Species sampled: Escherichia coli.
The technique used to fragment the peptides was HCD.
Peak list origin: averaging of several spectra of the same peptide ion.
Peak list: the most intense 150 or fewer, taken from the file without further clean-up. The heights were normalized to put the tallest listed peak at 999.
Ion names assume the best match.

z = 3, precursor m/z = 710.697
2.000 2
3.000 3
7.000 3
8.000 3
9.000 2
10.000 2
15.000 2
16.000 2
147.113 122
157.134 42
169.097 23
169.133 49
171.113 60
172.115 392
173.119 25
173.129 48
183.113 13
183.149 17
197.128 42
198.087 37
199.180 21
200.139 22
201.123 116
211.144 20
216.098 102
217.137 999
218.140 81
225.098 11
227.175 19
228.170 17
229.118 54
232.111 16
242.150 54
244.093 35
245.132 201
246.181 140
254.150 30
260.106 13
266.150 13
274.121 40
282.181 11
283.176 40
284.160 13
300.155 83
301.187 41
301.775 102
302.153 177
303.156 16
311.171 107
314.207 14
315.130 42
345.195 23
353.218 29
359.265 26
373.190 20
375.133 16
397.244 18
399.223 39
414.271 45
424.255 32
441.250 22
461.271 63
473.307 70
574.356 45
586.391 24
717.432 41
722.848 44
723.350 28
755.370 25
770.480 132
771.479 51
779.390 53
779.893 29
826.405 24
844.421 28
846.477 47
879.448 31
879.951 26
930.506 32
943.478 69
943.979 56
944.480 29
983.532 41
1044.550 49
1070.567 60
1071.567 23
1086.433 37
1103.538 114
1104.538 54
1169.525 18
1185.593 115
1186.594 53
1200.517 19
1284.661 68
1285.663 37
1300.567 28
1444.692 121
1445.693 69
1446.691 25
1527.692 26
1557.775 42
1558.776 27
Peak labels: y_1 = 147.113, y_2 = 246.181, y_3 = 359.265, y_4 = 473.307, y_5 = 586.391, y_6 = 717.432, y_7 = 846.477, y_8 = 983.532, y_9 = 1070.567, y_10 = 1185.593, y_11 = 1284.661, y_12 = 1444.692, y_12^2 = 722.848, y_13 = 1557.775, y_13^2 = 779.390, y_15^2 = 879.448, y_17^2 = 943.478, b_2 = 245.132, b_3 = 302.153, b_4 = 373.190, y_2-H2O = 228.170, a_2 = 217.137, a_4 = 345.195, int LG = 171.113, int SL-CO = 173.129, int SL-H2O = 183.113, int GAS-H2O = 198.087, int LL-CO = 199.180, int SL = 201.123, int GAS = 216.098, int SH = 225.098, int LL = 227.175, int C[Carbamidomethyl]V-CO = 232.111, int LGA = 242.150, int C[Carbamidomethyl]V = 260.106, int LC[Carbamidomethyl] = 274.121, int SLL = 314.207, int C[Carbamidomethyl]VD = 375.133, a_2 13C = 218.140, b_3 13C = 303.156, y_12^2 13C = 723.350, y_13^2 13C = 779.893, y_15^2 13C = 879.951, y_17^2 13C = 943.979, y_17^2 13C2 = 944.480, y_9 13C = 1071.567, y_10 13C = 1186.594, y_11 13C = 1285.663, y_12 13C = 1445.693, y_12 13C2 = 1446.691, y_13 13C = 1558.776
Candidate peptides:
1) MLGASLLC[Carbamidomethyl]VDSHEMINIVK (99%)
Modifications: carbamidomethylation on C8 | Calculated mass: 2129.0683 Da | Intensity explained: 63% | Source protein: Probable pyridine nucleotide-disulfide oxidoreductase RclA (rclA, P77212) | Organism: Escherichia coli